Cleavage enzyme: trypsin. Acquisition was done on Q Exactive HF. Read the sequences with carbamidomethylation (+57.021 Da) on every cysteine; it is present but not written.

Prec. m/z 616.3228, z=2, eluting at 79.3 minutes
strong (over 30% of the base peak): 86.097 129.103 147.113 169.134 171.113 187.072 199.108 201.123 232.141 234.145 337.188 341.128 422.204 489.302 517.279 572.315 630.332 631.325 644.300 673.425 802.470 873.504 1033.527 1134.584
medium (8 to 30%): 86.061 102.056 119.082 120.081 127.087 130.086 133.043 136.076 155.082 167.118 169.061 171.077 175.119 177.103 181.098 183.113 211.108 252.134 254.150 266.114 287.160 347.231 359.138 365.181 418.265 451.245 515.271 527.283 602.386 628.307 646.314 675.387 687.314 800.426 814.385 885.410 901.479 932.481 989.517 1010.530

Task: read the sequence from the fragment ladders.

Converting the precursor at m/z 616.3228 (2+) to neutral mass gives 1230.631 Da.

y series, C-terminal end first, starting from the mass of water plus a proton (19.018):
y1 147.113: +128.095 = K
y2 234.145: +87.032 = S
y3 347.231: +113.086 = L/I
y4 418.265: +71.034 = A
y5 489.302: +71.037 = A
y6 602.386: +113.084 = L/I
y7 673.425: +71.039 = A
y8 802.470: +129.045 = E
y9 873.504: +71.034 = A
y10 1033.527: +160.023 = C(+57.02)
y11 1134.584: +101.057 = T
MH+ - last y ion: 97.05 = P

b ions: N-terminus first, starting mass one proton (1.007):
b2 199.108: +198.101 = tentatively P + T, order unknown
b3 359.138: +160.030 = C(+57.02)
b 814.385: +455.247 = an unresolved gap
b 885.410: +71.025 = A
Gap from the last b ion to MH+ - H2O: 328.22 = an unresolved gap

Match = PTCAEALAAISK, mass (calc.) = 1230.628 Da. The steps do not tell L from I, so the letters chosen there are not shown by the ladders.

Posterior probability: 99%
Peak labels: {"imm(L/I)": 86.097, "a(2)": 171.113, "y(2)": 234.145, "y(1)-H2O": 129.103, "b(2)": 199.108, "y(10)": 1033.527, "y(9)": 873.504, "y(11)": 1134.584, "y(8)": 802.470, "y(7)": 673.425, "int(IS)": 201.123, "y(10)^2+": 517.279, "y(1)": 147.113, "b(3)-H2O": 341.128, "y(5)": 489.302, "b(8)": 814.385, "imm(C(cam))": 133.043, "y(4)": 418.265, "y(3)": 347.231, "y(1)-NH3": 130.086, "int(IS-H2O)": 183.113, "b(2)-H2O": 181.098, "y(6)": 602.386, "b(9)": 885.410, "imm(E)": 102.056, "b(3)": 359.138}